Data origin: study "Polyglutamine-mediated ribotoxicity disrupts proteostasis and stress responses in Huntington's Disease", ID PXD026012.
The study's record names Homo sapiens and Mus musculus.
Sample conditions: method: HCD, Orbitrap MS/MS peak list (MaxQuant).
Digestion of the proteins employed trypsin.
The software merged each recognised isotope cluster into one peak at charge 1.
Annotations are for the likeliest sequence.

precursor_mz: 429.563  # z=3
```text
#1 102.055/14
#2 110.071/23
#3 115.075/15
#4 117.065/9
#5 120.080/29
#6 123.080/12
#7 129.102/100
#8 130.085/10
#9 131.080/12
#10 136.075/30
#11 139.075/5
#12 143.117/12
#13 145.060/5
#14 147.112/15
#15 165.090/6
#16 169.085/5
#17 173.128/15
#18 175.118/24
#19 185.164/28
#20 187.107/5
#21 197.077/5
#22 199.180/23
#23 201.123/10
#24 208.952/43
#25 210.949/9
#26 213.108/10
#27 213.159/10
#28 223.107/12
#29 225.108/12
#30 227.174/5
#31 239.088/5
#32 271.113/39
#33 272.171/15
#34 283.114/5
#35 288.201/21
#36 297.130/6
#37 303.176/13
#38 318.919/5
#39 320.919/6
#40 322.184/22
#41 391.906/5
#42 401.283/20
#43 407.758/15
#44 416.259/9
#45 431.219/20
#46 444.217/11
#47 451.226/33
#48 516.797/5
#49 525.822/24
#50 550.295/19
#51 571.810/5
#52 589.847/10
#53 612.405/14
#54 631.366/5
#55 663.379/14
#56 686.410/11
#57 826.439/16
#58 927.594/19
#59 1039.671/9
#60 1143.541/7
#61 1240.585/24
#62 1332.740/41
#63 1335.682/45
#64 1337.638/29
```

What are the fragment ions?
175.118 → y1
322.184 → y2
451.226 → y3
550.295 → y4
663.379 → y5
826.439 → y6
571.810 → y9^2
145.060 → b2
117.065 → a2
102.055 → E immonium
120.080 → F immonium
136.075 → Y immonium

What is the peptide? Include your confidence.
GSSTKYLVEFR
Certainty: 0.99
Lower-ranked matches: none close

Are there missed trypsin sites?
Number missed: 1, directly after K5.